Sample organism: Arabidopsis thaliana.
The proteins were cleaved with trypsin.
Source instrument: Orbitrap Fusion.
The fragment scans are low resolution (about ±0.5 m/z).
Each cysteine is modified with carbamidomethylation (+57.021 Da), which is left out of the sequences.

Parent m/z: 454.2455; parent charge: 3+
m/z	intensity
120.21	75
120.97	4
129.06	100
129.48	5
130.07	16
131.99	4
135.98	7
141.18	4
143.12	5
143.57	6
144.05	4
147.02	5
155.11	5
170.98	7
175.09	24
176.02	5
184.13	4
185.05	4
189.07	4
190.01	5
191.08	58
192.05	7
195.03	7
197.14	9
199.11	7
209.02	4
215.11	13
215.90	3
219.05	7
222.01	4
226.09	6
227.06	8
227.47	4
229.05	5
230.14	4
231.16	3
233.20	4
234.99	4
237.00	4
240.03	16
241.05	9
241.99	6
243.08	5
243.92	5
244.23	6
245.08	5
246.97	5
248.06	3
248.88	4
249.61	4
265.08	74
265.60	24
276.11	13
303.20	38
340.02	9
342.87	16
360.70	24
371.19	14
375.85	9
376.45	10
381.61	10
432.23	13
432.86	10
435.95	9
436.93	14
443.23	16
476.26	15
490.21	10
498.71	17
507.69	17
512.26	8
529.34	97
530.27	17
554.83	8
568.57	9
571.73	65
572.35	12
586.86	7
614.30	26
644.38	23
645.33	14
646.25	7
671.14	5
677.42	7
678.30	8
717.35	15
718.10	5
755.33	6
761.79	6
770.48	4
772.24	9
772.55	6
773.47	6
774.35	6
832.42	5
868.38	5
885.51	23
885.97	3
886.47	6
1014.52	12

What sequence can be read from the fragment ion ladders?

For precursor m/z 454.2455 and charge 3+: neutral mass 1359.715 Da.

The y series is read from the C-terminus and starts from water plus a proton (19.018):
y1 175.09: +156.07 = R
y2 303.20: +128.11 = K/Q
y3 432.23: +129.03 = E
y4 529.34: +97.11 = P
y5 644.38: +115.04 = D
y6 772.55: +128.17 = K/Q
y7 885.51: +112.96 = L/I
y8 1014.52: +129.01 = E
Whole peptide (MH+) minus the last y ion: 346.20 = a gap that fits C(+57.02) + W (order open)

Starting from a proton (1.007), the b series reads from the N-terminus:
b2 219.05: +218.04 = a gap that fits A + F, or A + M(+15.99), or M + S (order open)
b4 476.26: +257.21 = a gap that fits A + W, or C(+57.02) + P, or E + K/Q, or R + T (order open)
b6 717.35: +241.09 = a gap that fits K/Q + L/I (order open)
b7 832.42: +115.07 = D

Given the precursor mass, the b ion at 219.05 and the y ion at 1014.52 break bonds that are 128.16 apart: K/Q

Result: [218.04 Da](K/Q)EL(K/Q)DPE(K/Q)R, incomplete where a mass is shown. L is written for L/I.

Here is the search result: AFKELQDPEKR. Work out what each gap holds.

218.04: AF, 218.106 by calculation
Whole peptide: calculated 1359.715 Da, measured 1359.715.

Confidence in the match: secure, 99%
Identified fragments: {"120.21": "imm(F)", "175.09": "y(1)", "191.08": "a(2)", "219.05": "b(2)", "265.08": "y(4)++", "303.20": "y(2)", "381.61": "y(9)+++", "432.23": "y(3)", "443.23": "y(7)++", "476.26": "b(4)", "507.69": "y(8)++", "512.26": "y(4)-NH3", "529.34": "y(4)", "530.27": "y(4) 13C", "571.73": "y(9)++", "644.38": "y(5)", "717.35": "b(6)", "772.55": "y(6)", "832.42": "b(7)", "885.51": "y(7)", "1014.52": "y(8)"}